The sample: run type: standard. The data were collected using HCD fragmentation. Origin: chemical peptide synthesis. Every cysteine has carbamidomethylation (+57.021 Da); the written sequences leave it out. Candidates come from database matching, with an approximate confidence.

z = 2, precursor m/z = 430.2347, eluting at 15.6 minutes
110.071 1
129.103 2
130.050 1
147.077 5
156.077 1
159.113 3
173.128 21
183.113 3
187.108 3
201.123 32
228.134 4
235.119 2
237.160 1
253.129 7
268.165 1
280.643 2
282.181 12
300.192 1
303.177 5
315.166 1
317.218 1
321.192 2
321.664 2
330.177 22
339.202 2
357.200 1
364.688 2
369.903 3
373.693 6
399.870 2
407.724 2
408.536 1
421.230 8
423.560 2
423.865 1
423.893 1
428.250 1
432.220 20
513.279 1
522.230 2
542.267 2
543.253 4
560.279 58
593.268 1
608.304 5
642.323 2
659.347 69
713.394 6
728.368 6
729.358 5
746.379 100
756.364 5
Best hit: ISVQERQ [secure, 99%]
Formula: C35H62N12O13 | Error: -1.3 ppm | Explained intensity: 89% | Cleavages seen: 6 of 6 | Observed mass: 858.455 Da
Annotation: 130.05 y1-NH3, 147.08 y1, 159.11 SV-CO internal, 173.13 a2, 183.11 b2-H2O, 187.11 SV internal, 201.12 b2, 228.13 VQ internal, 280.64 y4++, 282.18 b3-H2O, 300.19 b3, 303.18 y2, 315.17 SVQ internal, 321.66 y5-NH3++, 330.18 y5++, 357.20 b6++, 364.69 y6-H2O++, 373.69 y6++, 421.23 p-H2O++, 428.25 b4, 432.22 y3, 513.28 VQER internal, 542.27 y4-H2O, 543.25 y4-NH3, 560.28 y4, 642.32 y5-NH3, 659.35 y5, 713.39 b6, 728.37 y6-H2O, 729.36 y6-NH3, 746.38 y6